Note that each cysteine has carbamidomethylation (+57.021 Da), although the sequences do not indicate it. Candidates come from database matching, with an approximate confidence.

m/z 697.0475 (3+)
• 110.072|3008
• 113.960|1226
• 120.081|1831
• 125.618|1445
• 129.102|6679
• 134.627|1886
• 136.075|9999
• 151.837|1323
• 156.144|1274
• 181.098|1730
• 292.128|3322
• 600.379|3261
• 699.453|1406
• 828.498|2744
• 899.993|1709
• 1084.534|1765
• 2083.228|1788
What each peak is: [(110.072, "immonium H"), (136.075, "immonium Y"), (292.128, "b2"), (600.379, "y5"), (699.453, "y6"), (828.498, "y7")]
Call: YQLYHWLEKEVIALQR
Conf.: very likely, 90%
Modified residues: none
Chemical formula: C99H149N25O25
Calculated monoisotopic mass: 2088.1156 Da
Explained intensity: 51%
Cleavages seen: 4 of 15
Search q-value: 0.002
Source protein: DmX-like protein 1 (DMXL1, Q9Y485)
Position in protein: 2057-2072
Neutral mass: 2088.121 Da
Residues the ladder does not order: Y1-Q2, L3-K9, I12-R16

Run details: Sample: Homo sapiens. Conditions of this sample: run type: fraction series; material: kidney cortex biopsy, pooled; fraction: gel slice 03. Digested with trypsin. The mass spectrometer was Q Exactive HF.